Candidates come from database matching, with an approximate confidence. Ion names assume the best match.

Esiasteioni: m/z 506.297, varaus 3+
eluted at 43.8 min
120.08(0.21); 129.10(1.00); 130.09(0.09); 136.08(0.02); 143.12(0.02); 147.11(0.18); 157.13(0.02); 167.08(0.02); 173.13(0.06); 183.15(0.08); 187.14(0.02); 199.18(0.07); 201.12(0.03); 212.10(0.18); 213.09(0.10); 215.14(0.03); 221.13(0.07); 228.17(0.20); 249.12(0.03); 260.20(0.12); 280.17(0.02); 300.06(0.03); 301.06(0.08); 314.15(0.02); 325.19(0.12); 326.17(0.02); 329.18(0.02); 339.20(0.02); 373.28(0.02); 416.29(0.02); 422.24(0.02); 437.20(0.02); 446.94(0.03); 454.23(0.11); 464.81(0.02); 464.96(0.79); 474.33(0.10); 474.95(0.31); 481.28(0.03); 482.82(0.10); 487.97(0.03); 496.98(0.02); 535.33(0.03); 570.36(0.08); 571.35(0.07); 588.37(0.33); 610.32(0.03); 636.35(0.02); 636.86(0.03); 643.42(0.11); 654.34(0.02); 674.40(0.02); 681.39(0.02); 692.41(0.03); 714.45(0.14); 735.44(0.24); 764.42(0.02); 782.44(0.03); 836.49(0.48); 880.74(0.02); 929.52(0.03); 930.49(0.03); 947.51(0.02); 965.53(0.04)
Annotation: 147.11 [y1 +K] | 260.20 [y2 +L] | 373.28 [y3 +I] | 187.14 [y3++] | 474.33 [y4 +T] | 588.37 [y5 +N] | 735.44 [y6 +F] | 836.49 [y7 +T] | 965.53 [y8 +Q[+0.9840]] | 228.17 [b2 +VK] | 681.39 [b6] | 782.44 [b7 +T] | 129.10 [y1-H2O] | 130.09 [y1-NH3] | 570.36 [y5-H2O] | 571.35 [y5-NH3] | 947.51 [y8-H2O] | 636.35 [y11-H2O++] | 422.24 [b4-NH3] | 535.33 [b5-NH3] | 764.42 [b7-H2O] | 325.19 [internal-PNL] | 329.18 [internal-NTI] | 454.23 [internal-PNLQ[+0.9840]] | 120.08 [Imm-F]
Putative peptide: VKPNLQ[+0.9840]TFNTILK [85%] or VKPN[+0.9840]LQTFNTILK [15%]
Monoisotopic mass: 1515.8661 Da; Intensity explained: 57%; Backbone bonds with an ion: 9 of 12; Measured neutral mass: 1515.869 Da; Order not shown by the fragments: V1-K2, P3-L5

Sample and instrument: The sample was taken from Homo sapiens. Protein digestion was performed with trypsin. Peptide fragmentation: HCD.